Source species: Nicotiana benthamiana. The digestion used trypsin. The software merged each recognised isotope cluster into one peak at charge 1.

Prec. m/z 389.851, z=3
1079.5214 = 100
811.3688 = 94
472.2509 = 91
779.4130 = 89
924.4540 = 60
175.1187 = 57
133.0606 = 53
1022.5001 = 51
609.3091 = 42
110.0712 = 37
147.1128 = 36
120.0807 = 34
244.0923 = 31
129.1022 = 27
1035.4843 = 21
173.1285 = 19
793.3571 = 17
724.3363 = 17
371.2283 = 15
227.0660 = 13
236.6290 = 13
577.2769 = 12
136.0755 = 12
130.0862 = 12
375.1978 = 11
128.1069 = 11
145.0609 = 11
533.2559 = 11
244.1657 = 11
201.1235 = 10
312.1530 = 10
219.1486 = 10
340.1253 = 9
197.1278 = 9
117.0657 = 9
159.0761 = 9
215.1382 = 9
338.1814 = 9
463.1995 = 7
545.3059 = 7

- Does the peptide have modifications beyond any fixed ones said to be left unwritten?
  No, nothing to report.

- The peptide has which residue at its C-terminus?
  Arginine, i.e. R.

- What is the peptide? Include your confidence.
  DQISDHPAER
Confidence in the match: firm, 99%

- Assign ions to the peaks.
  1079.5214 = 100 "?"
811.3688 = 94 "y7"
472.2509 = 91 "y4"
779.4130 = 89 "?"
924.4540 = 60 "y8"
175.1187 = 57 "y1"
133.0606 = 53 "?"
1022.5001 = 51 "?"
609.3091 = 42 "y5"
110.0712 = 37 "imm(H)"
147.1128 = 36 "?"
120.0807 = 34 "?"
244.0923 = 31 "b2"
129.1022 = 27 "?"
1035.4843 = 21 "y9-NH3"
173.1285 = 19 "internal IS-CO"
793.3571 = 17 "?"
724.3363 = 17 "y6"
371.2283 = 15 "?"
227.0660 = 13 "b2-NH3"
236.6290 = 13 "y4++"
577.2769 = 12 "?"
136.0755 = 12 "?"
130.0862 = 12 "?"
375.1978 = 11 "y3"
128.1069 = 11 "?"
145.0609 = 11 "?"
533.2559 = 11 "?"
244.1657 = 11 "?"
201.1235 = 10 "internal IS"
312.1530 = 10 "?"
219.1486 = 10 "?"
340.1253 = 9 "internal SDH"
197.1278 = 9 "?"
117.0657 = 9 "?"
159.0761 = 9 "?"
215.1382 = 9 "?"
338.1814 = 9 "?"
463.1995 = 7 "?"
545.3059 = 7 "?"

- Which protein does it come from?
  PWWP domain-containing protein (LOC107812444, A0A1S4BVY5, Nicotiana tabacum), residues 270 to 279.